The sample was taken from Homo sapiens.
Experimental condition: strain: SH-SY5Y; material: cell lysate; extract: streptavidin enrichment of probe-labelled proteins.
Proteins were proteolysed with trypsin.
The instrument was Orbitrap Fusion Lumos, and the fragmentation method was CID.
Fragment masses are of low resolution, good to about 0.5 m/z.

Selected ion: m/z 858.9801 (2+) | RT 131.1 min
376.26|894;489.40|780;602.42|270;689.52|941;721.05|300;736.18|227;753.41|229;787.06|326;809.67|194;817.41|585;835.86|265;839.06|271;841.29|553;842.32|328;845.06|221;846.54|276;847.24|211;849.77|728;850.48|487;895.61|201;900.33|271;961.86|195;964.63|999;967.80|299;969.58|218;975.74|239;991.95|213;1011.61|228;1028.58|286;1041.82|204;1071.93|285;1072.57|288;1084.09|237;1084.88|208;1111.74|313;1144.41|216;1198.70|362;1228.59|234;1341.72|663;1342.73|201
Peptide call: IYNQSFFQSLLK(+229.16) (confidence 0.99)
Modified residues: a TMT 6/10/11-plex tag on K12; Chemical formula: C79[13C]4H126N17[15N]O21; Precursor error: +0.4 ppm; Matched intensity: 56%; Cleavages seen: 9 of 11; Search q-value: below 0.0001; Source protein: [F-actin]-monooxygenase MICAL1 (MICAL1, Q8TDZ2); Order taken from the database: I1-Y2, N3-Q4
Explained peaks: 376.26 -> y1; 489.40 -> y2; 602.42 -> y3; 689.52 -> y4; 721.05 -> y10 2+; 753.41 -> b6; 817.41 -> y5; 849.77 -> parent-H2O 2+; 900.33 -> b7; 964.63 -> y6; 1028.58 -> b8; 1111.74 -> y7; 1198.70 -> y8; 1228.59 -> b10; 1341.72 -> b11; 1342.73 -> b11 isotope